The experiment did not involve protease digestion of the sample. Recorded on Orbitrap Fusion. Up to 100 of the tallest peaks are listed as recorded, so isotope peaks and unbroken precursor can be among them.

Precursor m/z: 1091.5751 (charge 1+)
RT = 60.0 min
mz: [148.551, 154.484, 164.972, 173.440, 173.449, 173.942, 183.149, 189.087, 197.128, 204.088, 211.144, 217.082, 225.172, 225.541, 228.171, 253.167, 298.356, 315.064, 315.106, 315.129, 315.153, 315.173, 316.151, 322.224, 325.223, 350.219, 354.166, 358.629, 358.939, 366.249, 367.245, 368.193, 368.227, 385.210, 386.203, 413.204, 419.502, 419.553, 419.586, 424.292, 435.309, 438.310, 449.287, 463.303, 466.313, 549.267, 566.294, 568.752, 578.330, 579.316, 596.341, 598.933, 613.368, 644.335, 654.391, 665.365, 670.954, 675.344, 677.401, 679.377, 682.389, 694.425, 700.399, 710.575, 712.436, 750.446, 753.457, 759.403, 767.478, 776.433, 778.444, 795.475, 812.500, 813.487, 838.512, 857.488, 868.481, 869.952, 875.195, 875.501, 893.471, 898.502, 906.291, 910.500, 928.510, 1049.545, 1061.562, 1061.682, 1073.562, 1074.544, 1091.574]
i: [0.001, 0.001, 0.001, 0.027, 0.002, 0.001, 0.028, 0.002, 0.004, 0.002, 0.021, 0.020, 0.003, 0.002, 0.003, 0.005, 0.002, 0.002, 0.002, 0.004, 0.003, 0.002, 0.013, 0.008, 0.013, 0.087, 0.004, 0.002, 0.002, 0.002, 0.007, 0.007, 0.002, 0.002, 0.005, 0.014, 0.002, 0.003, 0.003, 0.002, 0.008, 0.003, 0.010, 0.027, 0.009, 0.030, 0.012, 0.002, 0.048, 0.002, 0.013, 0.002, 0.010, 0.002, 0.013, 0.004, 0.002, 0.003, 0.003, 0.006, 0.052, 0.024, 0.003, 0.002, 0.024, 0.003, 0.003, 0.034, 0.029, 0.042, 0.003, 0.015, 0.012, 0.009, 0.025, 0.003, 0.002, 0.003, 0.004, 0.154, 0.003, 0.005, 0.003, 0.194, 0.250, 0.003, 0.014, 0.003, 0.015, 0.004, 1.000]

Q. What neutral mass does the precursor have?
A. 1090.568 Da, calculated as (m/z − 1.00728) × 1.

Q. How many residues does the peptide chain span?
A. 9 residues.

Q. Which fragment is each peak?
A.
ion	m/z
PI-CO internal	183.149
a2	189.087
VP internal	197.128
PI internal	211.144
b2	217.082
b3	316.151
PIR internal	367.245
a4	385.210
b4	413.204
VPIR internal	466.313
y4-NH3	549.267
y4	566.294
a6	654.391
b6-NH3	665.365
y5	679.377
b6	682.389
y6-NH3	759.403
a7	767.478
y6	776.433
b7-NH3	778.444
b7	795.475
y7-H2O	857.488
y7	875.501
b8-NH3	893.471
b8	910.500
prec-H2O	1073.562
prec-NH3	1074.544
prec	1091.574

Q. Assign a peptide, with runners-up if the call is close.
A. SEVPIRLDY
Estimated confidence: confident